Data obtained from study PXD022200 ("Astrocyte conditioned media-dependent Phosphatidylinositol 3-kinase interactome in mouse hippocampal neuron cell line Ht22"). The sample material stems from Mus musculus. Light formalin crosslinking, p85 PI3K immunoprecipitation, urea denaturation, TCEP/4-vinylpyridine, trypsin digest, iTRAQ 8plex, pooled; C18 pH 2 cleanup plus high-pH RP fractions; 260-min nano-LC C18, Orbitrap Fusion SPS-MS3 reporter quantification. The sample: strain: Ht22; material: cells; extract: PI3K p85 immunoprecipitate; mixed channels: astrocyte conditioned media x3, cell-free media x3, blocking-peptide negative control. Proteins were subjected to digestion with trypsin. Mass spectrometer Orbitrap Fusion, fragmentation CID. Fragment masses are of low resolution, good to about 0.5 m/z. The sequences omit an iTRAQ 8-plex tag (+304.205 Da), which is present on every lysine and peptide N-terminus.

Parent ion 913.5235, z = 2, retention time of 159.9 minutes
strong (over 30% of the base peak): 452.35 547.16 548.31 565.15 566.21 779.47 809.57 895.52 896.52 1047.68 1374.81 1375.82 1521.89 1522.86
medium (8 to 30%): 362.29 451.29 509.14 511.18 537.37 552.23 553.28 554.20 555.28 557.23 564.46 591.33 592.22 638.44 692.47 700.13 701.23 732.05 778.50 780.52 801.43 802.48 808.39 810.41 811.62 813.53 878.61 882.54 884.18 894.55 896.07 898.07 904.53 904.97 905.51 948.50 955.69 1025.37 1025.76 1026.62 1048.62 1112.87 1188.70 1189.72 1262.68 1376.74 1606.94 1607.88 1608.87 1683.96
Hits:
- FWYFVSQLK (99%)
PTMs: only the fixed ones | Precursor mass error: -3.5 ppm | Backbone bonds with an ion: 8 of 8 | Protein's organism: Mus musculus | Measured neutral mass: 1825.032 Da
Labelled peaks: 451.29 (y1), 564.46 (y2), 692.47 (y3), 779.47 (y4), 878.61 (y5), 1025.76 (y6), 1188.70 (y7), 1374.81 (y8), 452.35 (b1), 638.44 (b2), 801.43 (b3), 948.50 (b4), 1047.68 (b5), 1262.68 (b7), 1375.82 (b8), 904.53 (precursor-18^2+), 780.52 (y4 iso1), 802.48 (b3 iso1), 1026.62 (y6 iso1), 1048.62 (b5 iso1), 1189.72 (y7 iso1), 1376.74 (b8 iso1)